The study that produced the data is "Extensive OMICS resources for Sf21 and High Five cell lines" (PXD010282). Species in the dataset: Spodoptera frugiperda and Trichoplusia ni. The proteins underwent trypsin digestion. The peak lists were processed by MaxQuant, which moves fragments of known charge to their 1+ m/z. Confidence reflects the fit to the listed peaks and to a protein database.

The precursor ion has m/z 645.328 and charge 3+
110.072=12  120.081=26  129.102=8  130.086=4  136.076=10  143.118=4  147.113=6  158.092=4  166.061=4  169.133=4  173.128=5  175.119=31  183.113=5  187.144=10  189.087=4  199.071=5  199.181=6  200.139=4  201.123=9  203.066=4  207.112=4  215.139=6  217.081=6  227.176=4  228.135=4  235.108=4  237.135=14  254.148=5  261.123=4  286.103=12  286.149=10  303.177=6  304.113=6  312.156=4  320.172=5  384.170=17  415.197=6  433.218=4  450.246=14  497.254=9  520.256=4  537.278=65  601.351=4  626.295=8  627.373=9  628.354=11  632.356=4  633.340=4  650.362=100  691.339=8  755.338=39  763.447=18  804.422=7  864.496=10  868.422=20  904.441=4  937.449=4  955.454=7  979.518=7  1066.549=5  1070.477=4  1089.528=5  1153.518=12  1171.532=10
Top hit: VHM(+15.99)IEELSDTIISFQR 0.99
Formula: C84H136N22O28S
Calculated monoisotopic mass: 1932.9615 Da
Explained intensity: 85%
Precursor neutral mass: 1932.962 Da
Residues whose order the peaks leave open: V1-H2
Ions assigned:
650.362 y5
537.278 y4
755.338 b6
175.119 y1
120.081 F immonium
868.422 b7
763.447 y6
384.170 b3
237.135 b2
450.246 y3
1153.518 b10-H2O
110.072 H immonium
286.103 int SDT-H2O
864.496 y7
1171.532 b10
286.149 y2-NH3
187.144 int TI-CO
201.123 int LS
497.254 b4
691.339 b6-CH4SO
626.295 b5
955.454 b8
979.518 y8
804.422 b7-CH4SO
217.081 int DT
215.139 int TI
199.181 int II-CO
304.113 int SDT
303.177 y2
183.113 int LS-H2O
173.128 int LS-CO
199.071 int DT-H2O
1066.549 y9
320.172 b3-CH4SO
207.112 int SF-CO
158.092 y1-NH3
520.256 y4-NH3
632.356 y5-H2O
433.218 y3-NH3
235.108 int SF
189.087 int DT-CO
203.066 int SD
633.340 y5-NH3
937.449 b8-H2O
1070.477 b9
227.176 int II